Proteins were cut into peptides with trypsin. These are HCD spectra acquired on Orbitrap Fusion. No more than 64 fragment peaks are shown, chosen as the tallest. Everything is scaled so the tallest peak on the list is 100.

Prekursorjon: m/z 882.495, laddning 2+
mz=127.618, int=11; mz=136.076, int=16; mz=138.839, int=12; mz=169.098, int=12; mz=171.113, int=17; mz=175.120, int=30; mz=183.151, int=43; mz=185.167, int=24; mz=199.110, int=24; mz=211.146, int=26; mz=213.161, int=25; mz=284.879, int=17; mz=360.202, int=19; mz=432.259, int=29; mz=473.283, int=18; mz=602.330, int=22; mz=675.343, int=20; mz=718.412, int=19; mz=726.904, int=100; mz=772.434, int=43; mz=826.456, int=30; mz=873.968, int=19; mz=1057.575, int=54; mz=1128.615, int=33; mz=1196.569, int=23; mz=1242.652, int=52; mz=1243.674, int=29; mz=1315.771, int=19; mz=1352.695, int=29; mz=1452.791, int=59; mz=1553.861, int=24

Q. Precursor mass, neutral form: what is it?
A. In daltons, 1762.975, from (m/z − 1.00728) × 2.

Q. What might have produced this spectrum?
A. IPTPLNAGEVGIEIGQR
Confidence: 99%

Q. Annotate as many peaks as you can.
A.
mz,ion
726.904,y14^2
1452.791,y14
1057.575,y10
1242.652,y12
183.151,a2
772.434,y7
1128.615,y11
175.120,y1
211.146,b2
199.110,int PT
1553.861,y15
602.330,y5
360.202,y3
873.968,p-NH3^2
473.283,y4
171.113,int GI

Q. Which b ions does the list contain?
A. b2.

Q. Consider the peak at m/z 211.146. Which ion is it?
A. The m/z 211.146 peak is b2, meaning the first 2 residues (IP), charge 1+.

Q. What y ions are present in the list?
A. y1, y3, y4, y5, y7, y10, y11, y12, y14 and y15.

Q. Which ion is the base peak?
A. m/z 726.904 corresponds to y14^2, i.e. the last 14 residues (PLNAGEVGIEIGQR), charge 2+.